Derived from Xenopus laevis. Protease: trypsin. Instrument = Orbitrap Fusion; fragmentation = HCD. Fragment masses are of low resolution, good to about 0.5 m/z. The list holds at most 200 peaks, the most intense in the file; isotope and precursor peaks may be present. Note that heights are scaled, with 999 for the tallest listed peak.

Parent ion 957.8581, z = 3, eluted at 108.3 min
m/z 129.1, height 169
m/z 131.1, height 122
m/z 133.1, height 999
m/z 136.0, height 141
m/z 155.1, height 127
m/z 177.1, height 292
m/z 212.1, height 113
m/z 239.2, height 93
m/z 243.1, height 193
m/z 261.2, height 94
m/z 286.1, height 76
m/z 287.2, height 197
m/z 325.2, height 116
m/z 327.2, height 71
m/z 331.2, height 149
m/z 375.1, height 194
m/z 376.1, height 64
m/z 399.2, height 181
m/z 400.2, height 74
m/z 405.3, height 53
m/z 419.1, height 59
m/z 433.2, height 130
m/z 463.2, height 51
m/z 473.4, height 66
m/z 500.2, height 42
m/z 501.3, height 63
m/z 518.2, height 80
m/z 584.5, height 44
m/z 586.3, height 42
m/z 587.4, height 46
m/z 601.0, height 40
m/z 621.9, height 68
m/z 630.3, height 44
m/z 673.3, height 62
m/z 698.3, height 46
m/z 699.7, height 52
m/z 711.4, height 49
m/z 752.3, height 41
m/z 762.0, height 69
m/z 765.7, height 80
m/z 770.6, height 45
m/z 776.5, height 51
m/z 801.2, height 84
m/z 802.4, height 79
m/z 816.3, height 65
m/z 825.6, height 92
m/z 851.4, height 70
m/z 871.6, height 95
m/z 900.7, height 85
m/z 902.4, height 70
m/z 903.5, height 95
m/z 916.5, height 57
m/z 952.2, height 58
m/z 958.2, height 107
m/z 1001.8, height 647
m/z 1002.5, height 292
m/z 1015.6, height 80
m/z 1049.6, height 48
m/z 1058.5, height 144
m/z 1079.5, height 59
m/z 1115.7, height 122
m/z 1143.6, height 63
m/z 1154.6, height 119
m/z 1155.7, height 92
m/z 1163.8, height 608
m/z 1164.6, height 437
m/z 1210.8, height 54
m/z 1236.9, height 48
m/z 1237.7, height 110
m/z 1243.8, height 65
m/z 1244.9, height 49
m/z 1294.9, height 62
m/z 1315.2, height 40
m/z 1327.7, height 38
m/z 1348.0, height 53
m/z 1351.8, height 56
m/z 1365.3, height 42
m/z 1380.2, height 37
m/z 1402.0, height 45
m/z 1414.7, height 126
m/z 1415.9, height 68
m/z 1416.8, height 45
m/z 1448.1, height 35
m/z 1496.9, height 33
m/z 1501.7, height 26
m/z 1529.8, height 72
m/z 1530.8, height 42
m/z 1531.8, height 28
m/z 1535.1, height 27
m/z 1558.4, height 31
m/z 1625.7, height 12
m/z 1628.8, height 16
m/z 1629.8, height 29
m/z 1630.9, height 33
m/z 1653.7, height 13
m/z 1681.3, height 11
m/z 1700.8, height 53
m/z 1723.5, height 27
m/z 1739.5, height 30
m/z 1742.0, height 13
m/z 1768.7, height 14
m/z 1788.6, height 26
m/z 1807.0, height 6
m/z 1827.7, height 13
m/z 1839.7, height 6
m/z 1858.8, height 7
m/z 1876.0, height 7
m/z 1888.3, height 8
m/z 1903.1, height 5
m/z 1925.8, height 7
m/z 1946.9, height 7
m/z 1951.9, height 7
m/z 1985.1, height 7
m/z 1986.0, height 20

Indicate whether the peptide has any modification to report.
No modifications to list.

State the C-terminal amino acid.
Arginine [R].

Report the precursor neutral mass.
Multiplying (m/z − 1.00728) by 3 gives a neutral mass of 2870.552 Da.

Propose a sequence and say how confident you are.
LGLDFPNLPYLVDGDVKLTQSNAILR
P(correct): 99%

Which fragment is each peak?
586.3 -> y5; 673.3 -> y6; 801.2 -> y7; 902.4 -> y8; 1015.6 -> y9; 621.9 -> y11++; 1414.7 -> y13; 1529.8 -> y14; 765.7 -> y14++; 1628.8 -> y15; 1742.0 -> y16; 871.6 -> y16++; 1001.8 -> y18++; 1058.5 -> y19++; 1163.8 -> y21++; 825.6 -> y22+++; 1294.9 -> y23++; 399.2 -> b4; 1243.8 -> b11; 1629.8 -> b15; 1154.6 -> y21-H2O++; 1496.9 -> b14-H2O; 518.2 -> a5; 136.0 -> Y immonium; 1244.9 -> b11 isotope; 1415.9 -> y13 isotope; 1530.8 -> y14 isotope; 1630.9 -> b15 isotope

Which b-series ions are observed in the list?
b4, b11 and b15.

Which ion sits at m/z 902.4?
m/z 902.4 represents y8, namely the last 8 residues (TQSNAILR), charge 1+.

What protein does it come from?
Glutathione S-transferase (gstm1.S, Q7SZ23), residues 53 to 78 (not unique: other genes encoding it, 1).

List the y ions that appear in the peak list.
y5, y6, y7, y8, y9, y11, y13, y14, y15, y16, y18, y19, y21, y22 and y23.